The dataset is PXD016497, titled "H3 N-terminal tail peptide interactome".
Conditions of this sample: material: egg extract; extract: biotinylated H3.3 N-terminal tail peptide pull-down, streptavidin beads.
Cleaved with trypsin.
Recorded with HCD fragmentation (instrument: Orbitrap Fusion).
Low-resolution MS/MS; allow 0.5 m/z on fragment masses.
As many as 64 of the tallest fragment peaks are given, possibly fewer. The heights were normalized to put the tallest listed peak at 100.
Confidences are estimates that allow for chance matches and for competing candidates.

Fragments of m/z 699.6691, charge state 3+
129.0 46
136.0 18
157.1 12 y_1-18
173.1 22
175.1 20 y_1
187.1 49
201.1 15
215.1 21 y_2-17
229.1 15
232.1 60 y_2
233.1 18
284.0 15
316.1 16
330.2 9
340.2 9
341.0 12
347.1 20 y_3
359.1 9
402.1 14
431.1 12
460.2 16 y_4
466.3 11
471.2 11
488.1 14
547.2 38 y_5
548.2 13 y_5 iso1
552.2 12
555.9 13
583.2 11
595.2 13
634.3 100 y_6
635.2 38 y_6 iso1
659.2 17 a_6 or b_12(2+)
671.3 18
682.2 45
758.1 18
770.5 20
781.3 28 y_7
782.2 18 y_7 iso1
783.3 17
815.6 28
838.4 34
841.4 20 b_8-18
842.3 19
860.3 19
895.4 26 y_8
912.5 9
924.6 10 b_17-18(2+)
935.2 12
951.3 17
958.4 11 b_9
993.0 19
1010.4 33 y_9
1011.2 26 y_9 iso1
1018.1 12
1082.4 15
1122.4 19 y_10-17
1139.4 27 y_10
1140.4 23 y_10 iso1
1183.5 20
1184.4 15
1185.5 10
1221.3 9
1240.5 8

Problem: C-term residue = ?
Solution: Arginine, i.e. R.

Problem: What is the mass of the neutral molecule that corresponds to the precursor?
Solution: M = (m/z − 1.00728) × 3 = 2095.985 Da.

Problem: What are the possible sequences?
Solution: AMKENLATVEDNFSSIDGR
Reliability: very high, 99%
Could also be: none

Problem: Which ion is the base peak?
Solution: The peak at m/z 634.3 is y_6: the last 6 residues (SSIDGR), charge 1+.

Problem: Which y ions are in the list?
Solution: y1, y2, y3, y4, y5, y6, y7, y8, y9 and y10.

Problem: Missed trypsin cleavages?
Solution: 1, on the C-terminal side of K3.